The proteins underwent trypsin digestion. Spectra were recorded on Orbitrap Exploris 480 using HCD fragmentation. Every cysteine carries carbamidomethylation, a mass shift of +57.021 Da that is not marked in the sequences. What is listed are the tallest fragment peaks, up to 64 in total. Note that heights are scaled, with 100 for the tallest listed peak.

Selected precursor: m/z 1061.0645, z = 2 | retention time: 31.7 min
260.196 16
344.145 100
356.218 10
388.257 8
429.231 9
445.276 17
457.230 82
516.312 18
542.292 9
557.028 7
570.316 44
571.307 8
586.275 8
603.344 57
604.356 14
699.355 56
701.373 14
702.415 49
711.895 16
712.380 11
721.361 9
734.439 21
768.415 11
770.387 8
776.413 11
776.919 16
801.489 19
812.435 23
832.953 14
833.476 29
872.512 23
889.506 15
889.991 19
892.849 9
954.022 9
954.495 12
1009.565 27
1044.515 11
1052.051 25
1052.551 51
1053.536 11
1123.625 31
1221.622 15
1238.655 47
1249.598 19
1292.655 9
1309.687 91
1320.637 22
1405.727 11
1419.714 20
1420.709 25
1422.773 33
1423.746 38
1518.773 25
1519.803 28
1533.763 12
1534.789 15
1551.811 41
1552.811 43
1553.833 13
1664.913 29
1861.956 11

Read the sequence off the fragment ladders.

Neutral precursor mass: 2120.114 Da, from m/z 1061.0645 at charge 2+.

The y ladder begins at 19.018 (water plus a proton) and is read from the C-terminus:
y2 260.196: +241.178 = possibly K + L/I (order not shown)
y 388.257: +128.061 = possibly Q, or A + G (order not shown)
y 445.276: +57.019 = G
y 516.312: +71.036 = A
y 603.344: +87.032 = S
y 702.415: +99.071 = V
y 801.489: +99.074 = V
y 872.512: +71.023 = A
y 1009.565: +137.053 = H
y 1123.625: +114.060 = N
y 1238.655: +115.030 = D
y 1309.687: +71.032 = A
y 1422.773: +113.086 = L/I
y 1551.811: +129.038 = E
y 1664.913: +113.102 = L/I
Going from the last y ion to the whole peptide (MH+): 456.21 = residues not identified by this step

b ions, from the N-terminus, starting at a proton (1.007):
b 344.145: +343.138 = residues not identified by this step
b 457.230: +113.085 = L/I
b 570.316: +113.086 = L/I
b 699.355: +129.039 = E
b 812.435: +113.080 = L/I
b 1249.598: +437.163 = residues not identified by this step
b 1320.637: +71.039 = A
b 1419.714: +99.077 = V
b 1518.773: +99.059 = V

What the steps support is (343.138 Da)LLELADNHAVVSAG(128.061 Da)(241.178 Da); they leave the rest open. Each L may be isoleucine.

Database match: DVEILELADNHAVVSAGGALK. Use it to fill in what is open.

343.138 Da is DVE, whose residues add up to 343.138.
128.061 Da is GA, whose residues add up to 128.059.
241.178 Da is LK, whose residues add up to 241.179.
Its calculated mass is 2120.111 Da, and the precursor gives 2120.114.

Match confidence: 99%
Annotation:
| m/z | ion |
|---|---|
| 344.145 | b3 |
| 1309.687 | y14 |
| 457.230 | b4 |
| 603.344 | y7 |
| 699.355 | b6 |
| 1052.551 | precursor-NH3²⁺ |
| 702.415 | y8 |
| 1238.655 | y13 |
| 570.316 | b5 |
| 1552.811 | y16 M+1 |
| 1551.811 | y16 |
| 1422.773 | y15 |
| 1123.625 | y12 |
| 1664.913 | y17 |
| 1009.565 | y11 |
| 1420.709 | b13 M+1 |
| 1518.773 | b14 |
| 1052.051 | precursor-H2O²⁺ |
| 812.435 | b7 |
| 872.512 | y10 |
| 1320.637 | b12 |
| 1419.714 | b13 |
| 801.489 | y9 |
| 1249.598 | b11 |
| 516.312 | y6 |
| 445.276 | y5 |
| 260.196 | y2 |
| 711.895 | y15²⁺ |
| 776.919 | y16²⁺ M+1 |
| 889.506 | y18²⁺ |
| 1534.789 | y16-NH3 |
| 1221.622 | y13-NH3 |
| 832.953 | y17²⁺ |
| 1861.956 | b19 |
| 1405.727 | y15-NH3 |
| 776.413 | y16²⁺ |
| 356.218 | int. EIL |
| 954.022 | y19²⁺ |
| 1292.655 | y14-NH3 |
| 388.257 | y4 |